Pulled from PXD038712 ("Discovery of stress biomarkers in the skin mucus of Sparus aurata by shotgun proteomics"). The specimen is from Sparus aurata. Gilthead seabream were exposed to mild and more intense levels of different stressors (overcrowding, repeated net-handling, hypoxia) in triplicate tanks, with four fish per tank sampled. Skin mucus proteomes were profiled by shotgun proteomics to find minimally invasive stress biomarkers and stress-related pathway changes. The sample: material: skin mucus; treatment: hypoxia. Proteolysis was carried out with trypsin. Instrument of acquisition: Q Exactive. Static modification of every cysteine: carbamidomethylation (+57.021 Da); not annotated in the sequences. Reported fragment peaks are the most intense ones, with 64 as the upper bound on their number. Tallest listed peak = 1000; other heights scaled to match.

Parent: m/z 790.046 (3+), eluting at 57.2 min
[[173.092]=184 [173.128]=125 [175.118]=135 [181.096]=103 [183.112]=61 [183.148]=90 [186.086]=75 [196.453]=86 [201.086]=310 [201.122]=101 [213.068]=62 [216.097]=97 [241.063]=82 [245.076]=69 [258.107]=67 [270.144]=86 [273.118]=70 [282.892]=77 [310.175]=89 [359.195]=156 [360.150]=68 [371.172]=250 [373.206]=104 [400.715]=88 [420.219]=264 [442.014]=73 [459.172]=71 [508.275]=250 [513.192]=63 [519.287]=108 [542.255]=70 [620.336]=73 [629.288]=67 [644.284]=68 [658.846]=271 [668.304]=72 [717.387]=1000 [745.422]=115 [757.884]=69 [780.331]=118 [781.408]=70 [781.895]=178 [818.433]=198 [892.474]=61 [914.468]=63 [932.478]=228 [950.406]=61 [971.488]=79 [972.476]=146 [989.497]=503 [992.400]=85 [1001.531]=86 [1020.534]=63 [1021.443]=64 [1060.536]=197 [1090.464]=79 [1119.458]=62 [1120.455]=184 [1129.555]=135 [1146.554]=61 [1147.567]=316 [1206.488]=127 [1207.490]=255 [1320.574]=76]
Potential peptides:
  AESSSSLSSNASLSAGNTPTVGTSR, 99%
Mods: none
Formula: C93H158N30O42
Intensity explained: 58%
Bonds covered: 13 of 24
Protein: F-BAR domain only protein 2 (FCHO2, A0A671W642)
Species: Sparus aurata
Labelled peaks: {"a2": 173.09, "internal SL-CO": 173.13, "y1": 175.12, "internal SL-H2O": 183.11, "internal NA": 186.09, "b2": 201.09, "internal SL": 201.12, "internal NT": 216.10, "internal SNA": 273.12, "y7²⁺": 359.20, "internal SSNA": 360.15, "y8-H2O²⁺": 400.72, "y4": 420.22, "y5": 519.29, "y6": 620.34, "b7-H2O": 644.28, "y7": 717.39, "y16-H2O²⁺": 757.88, "y8": 818.43, "y9-H2O": 914.47, "y9": 932.48, "b10": 950.41, "y10-H2O": 971.49, "y10-NH3": 972.48, "y10": 989.50, "b11": 1021.44, "y11": 1060.54, "b12-H2O": 1090.46, "y12-H2O": 1129.56, "y12": 1147.57}
Probable second peptide in the scan: CPLSGACYCPTYK (2+), giving y2 310.18, b3 371.17, y4 508.28, y5 668.30, y9 1119.46, y10 1206.49